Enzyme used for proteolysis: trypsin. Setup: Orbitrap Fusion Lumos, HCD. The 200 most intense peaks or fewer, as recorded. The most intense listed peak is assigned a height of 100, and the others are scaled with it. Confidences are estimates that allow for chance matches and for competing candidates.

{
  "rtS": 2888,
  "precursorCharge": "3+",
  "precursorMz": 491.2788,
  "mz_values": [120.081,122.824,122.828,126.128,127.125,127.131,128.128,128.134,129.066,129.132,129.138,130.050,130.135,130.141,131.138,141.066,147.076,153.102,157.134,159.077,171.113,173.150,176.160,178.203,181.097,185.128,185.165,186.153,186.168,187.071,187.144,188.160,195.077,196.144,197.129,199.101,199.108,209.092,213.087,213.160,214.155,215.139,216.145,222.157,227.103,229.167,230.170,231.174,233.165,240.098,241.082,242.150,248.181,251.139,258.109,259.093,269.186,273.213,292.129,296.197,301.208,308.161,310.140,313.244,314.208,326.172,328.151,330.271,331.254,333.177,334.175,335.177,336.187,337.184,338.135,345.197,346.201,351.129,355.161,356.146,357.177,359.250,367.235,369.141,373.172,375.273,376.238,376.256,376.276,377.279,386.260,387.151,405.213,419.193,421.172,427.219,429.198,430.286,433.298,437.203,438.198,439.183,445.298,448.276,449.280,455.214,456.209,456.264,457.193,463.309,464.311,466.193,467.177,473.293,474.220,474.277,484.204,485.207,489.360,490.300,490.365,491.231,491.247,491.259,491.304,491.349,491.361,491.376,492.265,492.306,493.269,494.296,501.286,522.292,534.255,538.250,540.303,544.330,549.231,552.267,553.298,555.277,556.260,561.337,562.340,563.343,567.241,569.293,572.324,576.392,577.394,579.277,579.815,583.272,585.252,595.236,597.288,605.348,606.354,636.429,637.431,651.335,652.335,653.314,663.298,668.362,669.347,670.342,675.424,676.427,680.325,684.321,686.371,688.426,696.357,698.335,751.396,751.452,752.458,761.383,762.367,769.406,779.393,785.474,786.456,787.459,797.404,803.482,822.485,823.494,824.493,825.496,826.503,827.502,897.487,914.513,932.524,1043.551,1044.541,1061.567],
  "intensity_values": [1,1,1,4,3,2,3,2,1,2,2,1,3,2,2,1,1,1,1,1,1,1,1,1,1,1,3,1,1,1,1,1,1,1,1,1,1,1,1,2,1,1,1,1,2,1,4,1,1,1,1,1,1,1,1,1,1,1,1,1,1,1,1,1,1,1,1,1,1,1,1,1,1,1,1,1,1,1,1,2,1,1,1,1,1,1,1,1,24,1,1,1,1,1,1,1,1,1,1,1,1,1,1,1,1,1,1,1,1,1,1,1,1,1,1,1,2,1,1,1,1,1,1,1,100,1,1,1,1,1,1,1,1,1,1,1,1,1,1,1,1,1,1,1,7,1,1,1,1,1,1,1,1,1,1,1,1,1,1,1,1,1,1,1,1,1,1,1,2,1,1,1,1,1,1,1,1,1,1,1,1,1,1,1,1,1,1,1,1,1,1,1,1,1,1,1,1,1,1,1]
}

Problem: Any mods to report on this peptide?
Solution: Yes, record a TMT 6/10/11-plex tag on K11.

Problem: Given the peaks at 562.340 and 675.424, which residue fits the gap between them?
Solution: Here the gap is 113.084, a match for leucine or isoleucine (L/I) with its residue mass of 113.084.

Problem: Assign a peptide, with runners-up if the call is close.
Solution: VLTPEEQLADK[TMT6plex]
Probability: 99%

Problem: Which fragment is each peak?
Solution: 126.128 is reporter, 127.125 is reporter, 127.131 is reporter, 128.128 is reporter, 128.134 is reporter, 129.132 is reporter, 129.138 is reporter, 130.135 is reporter, 130.141 is reporter, 131.138 is reporter, 157.134 is internal LA-CO, 159.077 is internal AD-CO, 171.113 is internal TP-CO, 181.097 is internal TP-H2O, 185.128 is internal LA, 185.165 is a2, 186.168 is a2 13C, 187.071 is internal AD, 187.144 is internal LT-CO, 197.129 is internal LT-H2O, 199.108 is internal TP, 209.092 is internal PE-H2O, 213.160 is b2, 214.155 is internal QL-CO, 215.139 is internal LT, 227.103 is internal PE, 230.170 is tag ion, 231.174 is tag ion 13C, 240.098 is internal EQ-H2O, 241.082 is internal EE-H2O, 242.150 is internal QL, 258.109 is internal EQ, 259.093 is internal EE, 296.197 is b3-H2O, 310.140 is internal TPE-H2O, 314.208 is b3, 328.151 is internal TPE, 338.135 is internal PEE-H2O, 356.146 is internal PEE, 359.250 is y1-NH3, 369.141 is internal EEQ-H2O, 376.276 is y1, 377.279 is y1 13C, 387.151 is internal EEQ, 457.193 is internal TPEE, 473.293 is y2-H2O, 474.277 is y2-NH3, 484.204 is internal PEEQ, 485.207 is internal PEEQ 13C, 522.292 is b5-H2O, 540.303 is b5, 544.330 is y3-H2O, 562.340 is y3, 563.343 is y3 13C, 579.815 is y8 2+, 597.288 is internal PEEQL, 651.335 is b6-H2O, 652.335 is b6-H2O 13C, 669.347 is b6, 675.424 is y4, 676.427 is y4 13C, 769.406 is a7, 779.393 is b7-H2O, 785.474 is y5-H2O, 786.456 is y5-NH3, 787.459 is y5-NH3 13C, 797.404 is b7, 803.482 is y5, 914.513 is y6-H2O, 932.524 is y6, 1043.551 is y7-H2O, 1044.541 is y7-NH3, 1061.567 is y7

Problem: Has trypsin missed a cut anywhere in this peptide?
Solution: Zero.

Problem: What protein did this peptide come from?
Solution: Eukaryotic translation initiation factor 3 subunit J-A (Eif3j1, Q3UGC7), residues 110 to 120 (shared; other genes: 2).